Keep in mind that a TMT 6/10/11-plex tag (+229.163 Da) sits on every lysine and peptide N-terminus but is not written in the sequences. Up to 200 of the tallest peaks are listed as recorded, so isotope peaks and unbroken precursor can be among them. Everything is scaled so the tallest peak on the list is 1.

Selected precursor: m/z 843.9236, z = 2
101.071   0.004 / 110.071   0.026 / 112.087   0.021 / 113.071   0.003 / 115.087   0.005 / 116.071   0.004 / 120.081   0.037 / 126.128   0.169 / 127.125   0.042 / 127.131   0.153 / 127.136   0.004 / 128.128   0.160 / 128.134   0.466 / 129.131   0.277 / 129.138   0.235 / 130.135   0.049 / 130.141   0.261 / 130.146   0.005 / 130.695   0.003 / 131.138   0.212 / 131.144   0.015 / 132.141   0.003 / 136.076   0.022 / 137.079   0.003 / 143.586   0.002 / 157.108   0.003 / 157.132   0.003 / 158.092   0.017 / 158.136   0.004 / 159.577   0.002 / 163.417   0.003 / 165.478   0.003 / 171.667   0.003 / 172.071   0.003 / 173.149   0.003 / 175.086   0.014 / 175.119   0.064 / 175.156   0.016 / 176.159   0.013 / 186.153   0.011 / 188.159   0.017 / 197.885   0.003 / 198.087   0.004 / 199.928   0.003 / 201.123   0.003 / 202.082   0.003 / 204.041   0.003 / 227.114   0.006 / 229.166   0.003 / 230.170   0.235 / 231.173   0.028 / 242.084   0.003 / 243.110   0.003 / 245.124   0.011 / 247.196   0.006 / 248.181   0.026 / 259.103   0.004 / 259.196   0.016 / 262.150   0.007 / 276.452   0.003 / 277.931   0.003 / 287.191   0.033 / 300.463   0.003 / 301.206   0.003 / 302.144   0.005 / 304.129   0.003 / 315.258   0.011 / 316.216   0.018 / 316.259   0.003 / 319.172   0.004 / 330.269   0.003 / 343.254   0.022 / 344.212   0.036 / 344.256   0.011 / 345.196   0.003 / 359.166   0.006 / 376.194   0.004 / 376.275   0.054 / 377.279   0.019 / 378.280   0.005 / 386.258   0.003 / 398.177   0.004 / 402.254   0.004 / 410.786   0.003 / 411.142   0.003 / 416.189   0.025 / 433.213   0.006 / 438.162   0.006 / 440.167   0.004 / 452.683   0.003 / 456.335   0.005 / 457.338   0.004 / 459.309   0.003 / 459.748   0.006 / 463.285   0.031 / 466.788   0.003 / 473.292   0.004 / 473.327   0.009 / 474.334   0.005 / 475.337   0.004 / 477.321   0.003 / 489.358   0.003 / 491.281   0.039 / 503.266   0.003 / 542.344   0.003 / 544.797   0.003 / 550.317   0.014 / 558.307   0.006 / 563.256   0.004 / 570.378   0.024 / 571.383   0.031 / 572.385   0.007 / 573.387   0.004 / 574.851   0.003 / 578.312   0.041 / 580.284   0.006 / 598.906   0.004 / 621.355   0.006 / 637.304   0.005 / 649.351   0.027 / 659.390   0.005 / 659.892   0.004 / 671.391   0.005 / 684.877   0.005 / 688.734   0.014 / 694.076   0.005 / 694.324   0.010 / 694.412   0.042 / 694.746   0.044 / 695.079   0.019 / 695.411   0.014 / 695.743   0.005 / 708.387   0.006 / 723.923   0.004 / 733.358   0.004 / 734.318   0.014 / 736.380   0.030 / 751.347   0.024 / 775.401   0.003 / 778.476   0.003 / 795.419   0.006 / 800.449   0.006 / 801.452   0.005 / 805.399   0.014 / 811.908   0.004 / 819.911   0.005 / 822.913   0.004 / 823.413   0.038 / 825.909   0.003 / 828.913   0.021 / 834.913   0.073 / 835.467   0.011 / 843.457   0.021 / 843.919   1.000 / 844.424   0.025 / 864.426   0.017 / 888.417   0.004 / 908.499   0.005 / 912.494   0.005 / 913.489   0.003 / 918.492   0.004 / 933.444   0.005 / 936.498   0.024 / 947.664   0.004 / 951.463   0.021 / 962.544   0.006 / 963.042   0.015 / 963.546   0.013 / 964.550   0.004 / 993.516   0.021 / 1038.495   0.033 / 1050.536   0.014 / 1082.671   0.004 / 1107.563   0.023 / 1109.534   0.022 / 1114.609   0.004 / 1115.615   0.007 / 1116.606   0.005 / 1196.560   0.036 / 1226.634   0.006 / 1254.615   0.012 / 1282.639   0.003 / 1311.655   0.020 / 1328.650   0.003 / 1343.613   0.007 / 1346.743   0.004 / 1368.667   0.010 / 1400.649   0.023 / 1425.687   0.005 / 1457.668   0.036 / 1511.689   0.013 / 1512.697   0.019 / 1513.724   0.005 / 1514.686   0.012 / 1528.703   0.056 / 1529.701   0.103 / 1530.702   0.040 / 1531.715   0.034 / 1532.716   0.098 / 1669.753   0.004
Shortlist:
- GGFSASSLGGGFGGGSR (99%)
Elemental formula: C69[13C]4H112N21[15N]O24
Theoretical neutral mass: 1685.8324 Da
Share of listed intensity explained: 77%
Bond coverage: 16 of 16
Protein: Keratin, type I cytoskeletal 9 (KRT9, P35527)
Protein's organism: Homo sapiens
Observed mass: 1685.833 Da
Termini: one end was not made by the enzyme
Annotation:
- y1, 175.119
- y2, 262.150
- y3, 319.172
- y4, 376.194
- y5, 433.213
- y6, 580.284
- y7, 637.304
- y8, 694.324
- y9, 751.347
- y10, 864.426
- y11, 951.463
- y12, 1038.495
- y13, 1109.534
- y14, 1196.560
- y16, 1400.649
- b1, 287.191
- b2, 344.212
- b3, 491.281
- b4, 578.312
- b5, 649.351
- b6, 736.380
- b7, 823.413
- b8, 936.498
- b9, 993.516
- b10, 1050.536
- b11, 1107.563
- b12, 1254.615
- b13, 1311.655
- b14, 1368.667
- b15, 1425.687
- y1-H2O, 157.108
- y1-NH3, 158.092
- y2-NH3, 245.124
- y3-NH3, 302.144
- y4-NH3, 359.166
- y5-NH3, 416.189
- y6-NH3, 563.256
- y9-NH3, 734.318
- y11-H2O, 933.444
- b7-H2O, 805.399
- b8-H2O, 918.492
- a1, 259.196
- a2, 316.216
- a3, 463.285
- a4, 550.317
- a5, 621.355
- a6, 708.387
- a7, 795.419
- a8, 908.499
- a12, 1226.634
- parent-H2O 2+, 834.913
- parent 2+, 843.919
- int GGG, 172.071
- int SL, 201.123
- int GGS, 202.082
- int GGGS, 259.103
- imm(R-NH3), 112.087
- imm(F), 120.081
- cleaved tag, 230.170
- tag reporter, 126.128
- tag reporter, 127.125
- tag reporter, 127.131
- tag reporter, 127.136
- tag reporter, 128.128
- tag reporter, 128.134
- tag reporter, 129.131
- tag reporter, 129.138
- tag reporter, 130.135
- tag reporter, 130.141
- tag reporter, 130.146
- tag reporter, 131.138
- tag reporter, 131.144
- tag reporter isotope, 132.141
- cleaved tag isotope, 231.173
- parent 2+ isotope, 844.424

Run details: Sample organism: Plasmodium falciparum. Sample conditions: material: schizont-infected erythrocytes; genotype: PfAIP-2xFKBP-GFP with mCherry-FRB-BirA* ligase; extract: streptavidin enrichment of biotinylated proteins; method: TMT labelling, nanoLC-MS/MS Q Exactive Plus, positive DDA; mixed samples: rapalog-treated and untreated. The enzyme used for digestion was trypsin.